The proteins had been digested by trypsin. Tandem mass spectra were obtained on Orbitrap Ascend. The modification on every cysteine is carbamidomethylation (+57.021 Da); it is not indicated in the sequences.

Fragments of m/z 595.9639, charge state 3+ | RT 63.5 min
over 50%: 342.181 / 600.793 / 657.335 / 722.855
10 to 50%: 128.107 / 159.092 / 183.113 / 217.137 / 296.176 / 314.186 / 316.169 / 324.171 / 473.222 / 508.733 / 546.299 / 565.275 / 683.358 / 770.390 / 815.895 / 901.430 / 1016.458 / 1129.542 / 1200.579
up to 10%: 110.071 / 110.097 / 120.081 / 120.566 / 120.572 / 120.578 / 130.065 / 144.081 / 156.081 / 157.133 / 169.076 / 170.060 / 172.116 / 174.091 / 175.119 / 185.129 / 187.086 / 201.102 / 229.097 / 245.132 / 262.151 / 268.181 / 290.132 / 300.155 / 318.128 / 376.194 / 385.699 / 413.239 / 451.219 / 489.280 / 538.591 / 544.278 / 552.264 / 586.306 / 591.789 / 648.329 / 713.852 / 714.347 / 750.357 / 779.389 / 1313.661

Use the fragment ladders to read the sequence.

Precursor neutral mass is 1784.870 Da (m/z 595.9639, charge state 3+).

From a start of water plus a proton (19.018), the y ions read from the C-terminal end:
y1 175.119: +156.101 = R
y2 262.151: +87.032 = S
y3 376.194: +114.043 = N
y4 489.280: +113.086 = L/I
y5 546.299: +57.019 = G
y6 683.358: +137.059 = H
y7 770.390: +87.032 = S
y8 901.430: +131.040 = M
y9 1016.458: +115.028 = D
y10 1129.542: +113.084 = L/I
y11 1200.579: +71.037 = A
y12 1313.661: +113.082 = L/I
How far from the last y ion to MH+? 472.22 = a gap of unknown composition

The b series is read from the N-terminus and starts from a proton (1.007):
b? 342.181: +341.174 = a gap of unknown composition
b? 473.222: +131.041 = M
b? 586.306: +113.084 = L/I

So far the sequence reads [341.174]MLALDMSHGLNSR, with masses in place of the unread parts. Each L may be isoleucine.

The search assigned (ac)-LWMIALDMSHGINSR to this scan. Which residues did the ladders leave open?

The gap of 341.174 is (ac)-LW, calculated 341.174.
Calculated mass 1784.870 Da; observed 1784.870 Da.

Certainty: 85%
Marked peaks: 110.071 = imm H, 128.107 = a1, 157.133 = internal IA-CO, 159.092 = imm W, 175.119 = y1, 185.129 = internal IA, 217.137 = internal MI-CO, 245.132 = internal MI, 262.151 = y2, 290.132 = internal WM-CO, 300.155 = internal ALD, 314.186 = a2, 316.169 = internal MIA, 318.128 = internal WM, 324.171 = b2-H2O, 342.181 = b2, 376.194 = y3, 385.699 = y7++, 413.239 = internal IALD, 451.219 = y8++, 473.222 = b3, 489.280 = y4, 508.733 = y9++, 546.299 = y5, 565.275 = y10++, 586.306 = b4, 591.789 = y11-H2O++, 600.793 = y11++, 648.329 = y12-H2O++, 683.358 = y6, 713.852 = y13-H2O++, 714.347 = y13-NH3++, 722.855 = y13++, 770.390 = y7, 815.895 = y14++, 901.430 = y8, 1016.458 = y9, 1129.542 = y10, 1200.579 = y11, 1313.661 = y12